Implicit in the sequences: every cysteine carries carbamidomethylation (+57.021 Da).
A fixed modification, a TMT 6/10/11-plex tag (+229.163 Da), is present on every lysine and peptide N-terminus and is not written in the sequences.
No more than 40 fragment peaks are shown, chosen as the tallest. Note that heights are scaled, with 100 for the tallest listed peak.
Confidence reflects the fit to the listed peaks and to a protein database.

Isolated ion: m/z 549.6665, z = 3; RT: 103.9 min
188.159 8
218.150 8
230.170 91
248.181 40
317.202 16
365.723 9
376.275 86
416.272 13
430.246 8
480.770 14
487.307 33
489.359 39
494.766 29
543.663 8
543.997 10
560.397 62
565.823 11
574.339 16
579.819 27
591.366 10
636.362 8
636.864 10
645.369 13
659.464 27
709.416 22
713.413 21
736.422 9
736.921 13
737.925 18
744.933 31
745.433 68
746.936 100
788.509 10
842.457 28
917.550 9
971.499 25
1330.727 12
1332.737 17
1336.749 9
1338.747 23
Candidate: SVASREEVAIK
How sure: 0.99
Chemical formula: C66[13C]8H129N17[15N]2O22 | Monoisotopic mass: 1645.9769 Da | Precursor error: +0.5 ppm | Share of listed intensity explained: 58% | Cleavages seen: 10 of 10 | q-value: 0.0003 | Taxon: Homo sapiens | Neutral mass: 1645.978 Da | Order not fixed by the main ion series: none
Fragment matches:
188.159 8 ?
218.150 8 ?
230.170 91 intact tag
248.181 40 ?
317.202 16 b1
365.723 9 b5²⁺
376.275 86 y1
416.272 13 b2
430.246 8 b6²⁺
480.770 14 ?
487.307 33 b3
489.359 39 y2
494.766 29 b7²⁺
543.663 8 prec-H2O³⁺
543.997 10 prec-H2O³⁺ isotope
560.397 62 y3
565.823 11 ?
574.339 16 b4
579.819 27 b9²⁺
591.366 10 ?
636.362 8 b10²⁺
636.864 10 b10²⁺ isotope
645.369 13 ?
659.464 27 y4
709.416 22 ?
713.413 21 b5-NH3
736.422 9 ?
736.921 13 ?
737.925 18 ?
744.933 31 ?
745.433 68 ?
746.936 100 ?
788.509 10 y5
842.457 28 b6-NH3
917.550 9 y6
971.499 25 b7-NH3
1330.727 12 ?
1332.737 17 ?
1336.749 9 ?
1338.747 23 ?

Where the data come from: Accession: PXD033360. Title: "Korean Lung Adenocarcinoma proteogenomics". This sample is of Homo sapiens origin. Recorded for this sample: material: lung tissue; clinical group: never-smoker lung adenocarcinoma without EGFR or ALK alteration; extract: tryptic peptides, high-pH reversed-phase fraction, global proteome; fraction: 14. Digestion enzyme: trypsin. Peptides were fragmented with HCD and the spectra were recorded on Q Exactive.